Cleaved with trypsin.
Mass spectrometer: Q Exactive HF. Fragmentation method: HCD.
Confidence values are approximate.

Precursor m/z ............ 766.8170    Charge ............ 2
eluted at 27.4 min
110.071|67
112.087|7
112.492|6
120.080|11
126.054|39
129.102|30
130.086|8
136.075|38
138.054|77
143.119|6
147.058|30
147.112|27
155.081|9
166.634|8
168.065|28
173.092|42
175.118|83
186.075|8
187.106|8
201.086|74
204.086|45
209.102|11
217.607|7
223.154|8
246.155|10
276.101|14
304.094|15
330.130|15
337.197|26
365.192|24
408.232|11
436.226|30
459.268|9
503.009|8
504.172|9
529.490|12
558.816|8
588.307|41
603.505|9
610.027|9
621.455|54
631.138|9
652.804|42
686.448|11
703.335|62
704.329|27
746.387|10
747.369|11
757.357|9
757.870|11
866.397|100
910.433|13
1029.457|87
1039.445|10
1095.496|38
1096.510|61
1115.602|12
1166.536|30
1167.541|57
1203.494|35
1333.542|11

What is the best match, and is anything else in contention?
{"AEEC(pam)YYDENVAR": "99%"}

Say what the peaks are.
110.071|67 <unassigned>
112.087|7 <R-NH3 immonium>
112.492|6 <unassigned>
120.080|11 <unassigned>
126.054|39 <unassigned>
129.102|30 <unassigned>
130.086|8 <unassigned>
136.075|38 <Y immonium>
138.054|77 <unassigned>
143.119|6 <unassigned>
147.058|30 <unassigned>
147.112|27 <unassigned>
155.081|9 <unassigned>
166.634|8 <unassigned>
168.065|28 <unassigned>
173.092|42 <a2>
175.118|83 <y1>
186.075|8 <unassigned>
187.106|8 <unassigned>
201.086|74 <b2>
204.086|45 <unassigned>
209.102|11 <unassigned>
217.607|7 <unassigned>
223.154|8 <unassigned>
246.155|10 <y2>
276.101|14 <unassigned>
304.094|15 <unassigned>
330.130|15 <b3>
337.197|26 <unassigned>
365.192|24 <unassigned>
408.232|11 <unassigned>
436.226|30 <unassigned>
459.268|9 <y4>
503.009|8 <unassigned>
504.172|9 <b4>
529.490|12 <unassigned>
558.816|8 <unassigned>
588.307|41 <y5>
603.505|9 <unassigned>
610.027|9 <unassigned>
621.455|54 <unassigned>
631.138|9 <unassigned>
652.804|42 <unassigned>
686.448|11 <unassigned>
703.335|62 <y6>
704.329|27 <unassigned>
746.387|10 <unassigned>
747.369|11 <unassigned>
757.357|9 <unassigned>
757.870|11 <unassigned>
866.397|100 <y7>
910.433|13 <unassigned>
1029.457|87 <y8>
1039.445|10 <unassigned>
1095.496|38 <unassigned>
1096.510|61 <unassigned>
1115.602|12 <unassigned>
1166.536|30 <unassigned>
1167.541|57 <unassigned>
1203.494|35 <y9>
1333.542|11 <unassigned>